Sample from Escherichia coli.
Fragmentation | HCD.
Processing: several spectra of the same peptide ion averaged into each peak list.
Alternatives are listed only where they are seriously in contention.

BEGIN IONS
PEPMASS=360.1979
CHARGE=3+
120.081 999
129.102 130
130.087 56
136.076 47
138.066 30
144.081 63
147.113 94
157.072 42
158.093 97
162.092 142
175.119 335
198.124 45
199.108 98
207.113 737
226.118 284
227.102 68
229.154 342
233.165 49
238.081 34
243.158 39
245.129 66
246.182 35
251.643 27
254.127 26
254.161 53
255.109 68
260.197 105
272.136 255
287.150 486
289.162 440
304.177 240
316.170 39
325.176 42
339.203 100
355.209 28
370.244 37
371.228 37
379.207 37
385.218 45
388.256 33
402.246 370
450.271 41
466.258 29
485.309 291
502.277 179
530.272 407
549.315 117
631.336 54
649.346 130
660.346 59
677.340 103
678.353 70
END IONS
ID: FRPEFINR
P(correct): 0.99
Competing matches: nothing close
Molecular formula: C50H75N15O12
Calculated monoisotopic mass: 1077.5720 Da
Cleavages seen: 7 of 7
Source protein: Chaperone protein ClpB (clpB, P63284)
Position in protein: 749-756
Species: Escherichia coli
Residues whose order the peaks leave open: none
Assignments:
m/z 120.081: imm(F)
m/z 287.150: b2-17
m/z 289.162: y2
m/z 530.272: b4
m/z 402.246: y3
m/z 175.119: y1
m/z 272.136: y2-17
m/z 304.177: b2
m/z 502.277: a4
m/z 649.346: a5
m/z 549.315: y4
m/z 677.340: b5
m/z 199.108: internal PE-28
m/z 158.093: y1-17
m/z 678.353: y5
m/z 227.102: internal PE
m/z 144.081: b2-17^2+
m/z 660.346: y5-18
m/z 254.161: internal RP
m/z 385.218: y3-17
m/z 379.207: y6-18^2+
m/z 466.258: y7^2+